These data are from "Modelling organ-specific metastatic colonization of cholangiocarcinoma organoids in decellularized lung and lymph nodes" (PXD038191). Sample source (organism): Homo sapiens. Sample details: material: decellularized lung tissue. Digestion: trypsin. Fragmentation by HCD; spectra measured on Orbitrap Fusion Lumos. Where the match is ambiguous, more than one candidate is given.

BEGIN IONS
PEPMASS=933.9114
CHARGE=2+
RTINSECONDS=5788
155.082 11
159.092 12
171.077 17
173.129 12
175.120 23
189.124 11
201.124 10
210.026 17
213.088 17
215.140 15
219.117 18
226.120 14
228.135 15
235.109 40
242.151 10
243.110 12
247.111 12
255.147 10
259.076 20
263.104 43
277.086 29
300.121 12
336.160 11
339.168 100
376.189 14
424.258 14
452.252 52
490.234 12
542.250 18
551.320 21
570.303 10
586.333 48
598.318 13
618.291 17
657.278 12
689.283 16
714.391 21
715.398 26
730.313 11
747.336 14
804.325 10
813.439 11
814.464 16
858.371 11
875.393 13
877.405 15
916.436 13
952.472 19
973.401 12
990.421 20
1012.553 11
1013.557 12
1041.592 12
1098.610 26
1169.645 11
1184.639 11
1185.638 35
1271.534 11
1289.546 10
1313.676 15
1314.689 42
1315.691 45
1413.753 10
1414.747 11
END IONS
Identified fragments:
189.124,y2
235.109,a2
263.104,b2
300.121,internal PDS
336.160,y3
376.189,b3
490.234,b4
542.250,internal PDSIE
618.291,b5
689.283,internal PDSIEM[Oxidation]
730.313,b6-NH3
747.336,b6
858.371,b8-NH3
875.393,b8
877.405,y8
973.401,b9-NH3
990.421,b9
1271.534,b12-H2O
1289.546,b12
Best match: DFLNQEGADPDSIEM[Oxidation]VA
ID confidence: 0.99
Mods: oxidation on M15 | Monoisotopic mass: 1865.7989 Da | Precursor error: +5.0 ppm | Bond coverage: 10 of 16 | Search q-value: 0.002 | Source protein: Laminin subunit beta-2 (LAMB2, P55268) | Residues: 1521-1537 | Peptide ends: one end was not made by the enzyme